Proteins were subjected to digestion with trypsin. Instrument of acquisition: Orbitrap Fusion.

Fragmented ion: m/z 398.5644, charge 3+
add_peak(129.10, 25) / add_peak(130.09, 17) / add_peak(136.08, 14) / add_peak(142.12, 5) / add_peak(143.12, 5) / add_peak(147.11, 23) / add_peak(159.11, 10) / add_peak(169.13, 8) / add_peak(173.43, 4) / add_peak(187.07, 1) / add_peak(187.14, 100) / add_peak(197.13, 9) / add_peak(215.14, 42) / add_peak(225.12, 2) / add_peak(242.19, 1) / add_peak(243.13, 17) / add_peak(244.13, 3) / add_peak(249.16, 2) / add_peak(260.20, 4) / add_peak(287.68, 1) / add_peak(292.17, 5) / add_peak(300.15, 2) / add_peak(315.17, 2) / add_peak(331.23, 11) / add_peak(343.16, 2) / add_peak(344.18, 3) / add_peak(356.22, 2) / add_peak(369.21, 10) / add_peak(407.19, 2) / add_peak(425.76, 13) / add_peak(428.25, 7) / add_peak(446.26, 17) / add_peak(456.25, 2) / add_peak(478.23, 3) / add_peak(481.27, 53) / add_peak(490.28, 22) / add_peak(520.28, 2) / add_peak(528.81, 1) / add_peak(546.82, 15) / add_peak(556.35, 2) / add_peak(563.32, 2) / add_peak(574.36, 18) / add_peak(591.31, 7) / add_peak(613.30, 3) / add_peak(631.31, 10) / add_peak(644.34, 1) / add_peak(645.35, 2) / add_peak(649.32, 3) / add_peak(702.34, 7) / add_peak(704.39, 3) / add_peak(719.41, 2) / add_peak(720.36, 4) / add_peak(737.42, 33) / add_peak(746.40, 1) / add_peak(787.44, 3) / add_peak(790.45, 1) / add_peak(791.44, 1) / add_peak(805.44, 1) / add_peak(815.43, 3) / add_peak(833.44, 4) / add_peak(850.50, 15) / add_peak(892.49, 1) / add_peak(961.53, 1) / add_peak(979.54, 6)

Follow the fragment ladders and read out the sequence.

Precursor record: m/z 398.5644 | charge 3+ | neutral mass 1192.671 Da.

y series read C-terminus first; origin at water plus a proton (19.018):
y1 147.11: +128.09 = K
y2 260.20: +113.09 = L/I
y3 331.23: +71.03 = A
y4 446.26: +115.03 = D
y5 574.36: +128.10 = K
y6 737.42: +163.06 = Y
y7 850.50: +113.08 = L/I
y8 979.54: +129.04 = E
From the final y ion to the full peptide (MH+): 214.14 = a mass that would fit L/I + T

b series, reading in from the N-terminus, initial value a proton (1.007):
b2 215.14: +214.13 = a mass that would fit L/I + T
b3 344.18: +129.04 = E

Together the steps give {214.13}ELYKDALK, with each open stretch written as its mass. Any L could be I.

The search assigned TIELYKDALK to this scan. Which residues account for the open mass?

TI accounts for the 214.13 gap (calc. 214.132).
Its calculated mass is 1192.670 Da, and the precursor gives 1192.671.

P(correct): 0.99
Peak labels:
129.10: y1-H2O+
130.09: y1-NH3+
136.08: imm. Y
147.11: y1+
187.07: int DA
187.14: a2+
197.13: b2-H2O+
215.14: b2+
225.12: int IE-H2O
242.19: y2-H2O+
243.13: int IE
244.13: int KD
260.20: y2+
287.68: y5++
292.17: int YK
300.15: int DAL
315.17: int KDA
331.23: y3+
344.18: b3+
356.22: int IEL
369.21: y6++
407.19: int YKD
425.76: y7++
428.25: y4-H2O+
446.26: y4+
478.23: int YKDA
481.27: y8-H2O++
490.28: y8++
520.28: int LYKD
546.82: y9++
556.35: y5-H2O+
574.36: y5+
719.41: y6-H2O+
737.42: y6+
850.50: y7+
961.53: y8-H2O+
979.54: y8+